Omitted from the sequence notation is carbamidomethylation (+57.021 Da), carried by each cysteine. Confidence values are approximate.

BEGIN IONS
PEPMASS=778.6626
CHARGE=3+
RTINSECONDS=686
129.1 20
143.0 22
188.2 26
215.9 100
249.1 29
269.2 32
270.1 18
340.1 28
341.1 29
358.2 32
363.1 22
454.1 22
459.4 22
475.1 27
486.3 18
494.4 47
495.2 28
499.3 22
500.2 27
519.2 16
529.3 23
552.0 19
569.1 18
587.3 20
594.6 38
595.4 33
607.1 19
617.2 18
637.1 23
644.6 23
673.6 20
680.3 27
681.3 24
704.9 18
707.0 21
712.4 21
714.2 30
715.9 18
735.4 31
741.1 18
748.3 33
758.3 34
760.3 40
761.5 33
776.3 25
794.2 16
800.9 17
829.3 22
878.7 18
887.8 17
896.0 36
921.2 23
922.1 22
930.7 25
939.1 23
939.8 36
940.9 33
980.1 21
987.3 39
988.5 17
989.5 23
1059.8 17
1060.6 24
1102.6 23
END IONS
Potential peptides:
  NTAAVSSENDNEN(deam)GTANGSHDTK, 0.95
Elemental formula: C89H140N30O44
Intensity explained: 44%
Cleavages seen: 13 of 22
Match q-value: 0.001
Protein match: Zinc-regulated transporter 1 (ZRT1, P32804)
Protein positions: 173-195
Neutral mass: 2332.966 Da
Peak assignments: 215.9 -> b2+, 494.4 -> y10++, 760.3 -> b8+, 987.3 -> y10+, 939.8 -> y18++, 896.0 -> y17++, 758.3 -> y7+, 269.2 -> b3-H2O+, 358.2 -> b4+, 341.1 -> b4-NH3+, 340.1 -> b4-H2O+, 500.2 -> y4+, 188.2 -> a2+, 1102.6 -> y11+, 989.5 -> b10+, 363.1 -> y3+, 829.3 -> y8+, 673.6 -> y13++, 129.1 -> y1-H2O+, 587.3 -> y5+, 552.0 -> y11++, 617.2 -> b12++, 1059.8 -> y21++, 988.5 -> y10+ iso1

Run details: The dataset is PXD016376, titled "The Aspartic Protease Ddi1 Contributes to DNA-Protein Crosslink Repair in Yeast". Taxonomy: Saccharomyces cerevisiae. Chromatin pellets in 8 M urea, reduced/alkylated, Benzonase plus LysC then trypsin digestion, C18 desalting; 50 cm C18 nano-LC (nLC1000) on Orbitrap Fusion, HCD/EThcD fragmentation, ion-trap MS/MS, SILAC quantification. Experimental condition: material: chromatin fraction. Proteolysis: trypsin. Instrument and fragmentation method: Orbitrap Fusion, HCD. Low-resolution MS/MS; allow 0.5 m/z on fragment masses.